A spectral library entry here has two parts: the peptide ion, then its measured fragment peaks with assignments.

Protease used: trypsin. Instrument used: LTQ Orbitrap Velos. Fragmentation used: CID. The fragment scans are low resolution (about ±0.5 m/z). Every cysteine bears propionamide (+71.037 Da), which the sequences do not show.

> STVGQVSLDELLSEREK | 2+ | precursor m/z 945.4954
<pre>
432.3 → 9 (y3)
536.4 → 8
572.4 → 8 (b6)
631.4 → 8 (y5-NH3 or a7)
648.3 → 58 (y5)
649.4 → 13 (y5 13C)
653.3 → 8
709.5 → 8 (y12++)
724.4 → 9
754.4 → 10 (b8-H2O)
761.4 → 30 (y6)
762.4 → 10 (y6 13C)
764.9 → 11
773.7 → 13 (y13++)
793.5 → 11
802.2 → 69 (y14++)
844.7 → 10
851.8 → 43 (y15++)
855.4 → 10
857.8 → 10
874.6 → 26 (y7)
875.6 → 17 (y7 13C)
887.5 → 25 (b9)
888.6 → 9 (b9 13C)
896.2 → 8
902.3 → 13 (y16++)
904.9 → 9
909.8 → 8
910.6 → 8
911.9 → 9
914.9 → 10
916.1 → 12
919.3 → 10
921.7 → 11
923.8 → 17
926.7 → 16
927.7 → 44
928.5 → 27
929.6 → 8
933.1 → 17
934.0 → 10
936.6 → 14 (precursor-H2O++)
980.8 → 13
985.7 → 9
1003.6 → 76 (y8)
1004.6 → 27 (y8 13C)
1093.9 → 9
1118.7 → 44 (y9)
1119.7 → 12 (y9 13C)
1129.7 → 10 (b11)
1151.3 → 8
1190.8 → 11
1231.8 → 27 (y10)
1232.7 → 14 (y10 13C)
1260.6 → 8
1261.6 → 12
1266.8 → 12
1300.7 → 9 (y11-H2O)
1301.7 → 9
1318.7 → 100 (y11)
1319.7 → 61 (y11 13C)
1417.9 → 31 (y12)
1418.8 → 21 (y12 13C)
1602.9 → 9 (y14)
</pre>
Confidence in the match: secure, 99%

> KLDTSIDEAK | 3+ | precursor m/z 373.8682
<pre>
129.0 → 5
175.1 → 3
187.1 → 3
199.1 → 23
201.1 → 4
215.2 → 2
227.1 → 15
228.2 → 3
229.4 → 6
231.6 → 11 (y4++)
234.1 → 9
255.1 → 7
264.1 → 4
273.1 → 4
288.2 → 9 (y5++)
297.9 → 3
306.8 → 30
311.7 → 3
315.8 → 71
320.8 → 31 (b6-H2O++)
329.8 → 30 (b6++)
331.8 → 8 (y6++)
343.6 → 7
344.3 → 4
347.2 → 22 (y3)
348.3 → 3
356.2 → 4
357.1 → 15 (b3)
358.1 → 14
361.9 → 11
364.8 → 53
365.7 → 5
378.3 → 4
387.3 → 21 (b7++)
429.9 → 3
431.2 → 15
436.3 → 4
443.9 → 5
446.4 → 7
458.3 → 7 (b4)
462.3 → 100 (y4)
463.3 → 16 (y4 13C)
474.3 → 14
475.3 → 3
502.0 → 5
510.9 → 16
520.4 → 3
521.2 → 69
527.3 → 2
531.4 → 7
532.4 → 4
541.3 → 3
545.3 → 11 (b5)
546.3 → 3 (b5 13C)
559.3 → 8
571.4 → 3
575.4 → 5 (y5)
589.4 → 10
590.4 → 3
634.3 → 6
658.3 → 6 (b6)
662.4 → 3 (y6)
686.5 → 5
687.4 → 2
</pre>
Confidence in the match: secure, 98%

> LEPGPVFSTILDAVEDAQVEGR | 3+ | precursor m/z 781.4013
<pre>
232.2 → 9 (y2)
361.3 → 14 (y3)
460.3 → 18 (y4)
588.3 → 18 (y5)
593.4 → 10 (b6)
599.3 → 8
600.1 → 7
604.0 → 6
635.7 → 11 (b12++)
659.5 → 9 (y6)
664.0 → 8
670.8 → 19 (b13++)
671.4 → 9
694.9 → 25
701.2 → 12
720.5 → 26 (b14++)
721.4 → 7
724.7 → 6
740.5 → 15 (b7)
741.5 → 7 (b7 13C)
751.7 → 6
756.7 → 8
757.5 → 9 (y7-NH3)
758.8 → 9 (y14++)
760.9 → 7
762.5 → 11
763.4 → 25
764.4 → 17
767.6 → 6
773.3 → 6
774.4 → 26 (y7)
827.6 → 6 (b8)
840.6 → 9
842.6 → 12 (b16++)
870.4 → 7
878.2 → 31 (b17++)
883.6 → 6
885.8 → 10
903.4 → 40 (y8)
904.6 → 16 (y8 13C)
912.6 → 6
928.7 → 8 (b9)
932.9 → 7
934.8 → 7
942.0 → 11 (b18++)
942.7 → 8
948.5 → 11
991.8 → 65 (b19++)
992.6 → 16
1002.5 → 11 (y9)
1027.7 → 6
1035.0 → 8
1041.5 → 22 (b10 or y20-H2O++)
1042.3 → 23
1050.8 → 100 (y20++)
1051.8 → 11
1056.4 → 44 (b20++)
1057.3 → 8
1098.6 → 9
1154.6 → 10 (b11)
1340.8 → 13 (b13)
1341.8 → 11 (b13 13C)
1439.9 → 14 (b14)
1441.0 → 8 (b14 13C)
</pre>
Confidence in the match: secure, 99%

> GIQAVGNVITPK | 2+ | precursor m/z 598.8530
<pre>
244.1 → 12 (y2)
299.2 → 3 (b3)
301.2 → 4
345.2 → 55 (y3)
370.2 → 6 (b4)
452.3 → 3 (b5-NH3)
458.4 → 5 (y4)
469.2 → 19 (b5)
497.5 → 5
498.4 → 5
505.0 → 9 (y10-H2O++)
513.8 → 15 (y10++)
516.3 → 3
520.7 → 6
525.7 → 5
526.4 → 3 (b6)
540.4 → 5 (y5-NH3)
553.5 → 4
554.6 → 4
556.4 → 4
562.7 → 3
569.1 → 9
570.4 → 5
577.4 → 14
578.2 → 3
580.5 → 11
581.4 → 9
582.3 → 6
586.8 → 25
587.6 → 4
589.2 → 25
590.0 → 22
645.1 → 4
671.5 → 5 (y6)
686.4 → 8
704.1 → 6
709.5 → 8
722.5 → 4
728.5 → 41 (y7)
731.3 → 3
738.2 → 4
739.5 → 4 (b8)
761.6 → 4
769.5 → 7
785.5 → 4
797.2 → 7
802.6 → 20
808.6 → 4
810.6 → 4
824.8 → 4
827.6 → 8 (y8)
834.5 → 4 (b9-H2O)
835.5 → 17 (b9-NH3)
844.3 → 4
852.6 → 100 (b9)
853.5 → 5 (b9 13C)
898.6 → 6 (y9)
910.5 → 4
916.6 → 5
935.6 → 3 (b10-H2O)
936.7 → 3
944.7 → 3
953.6 → 31 (b10)
1009.6 → 3 (y10-NH3)
</pre>
Confidence in the match: secure, 99%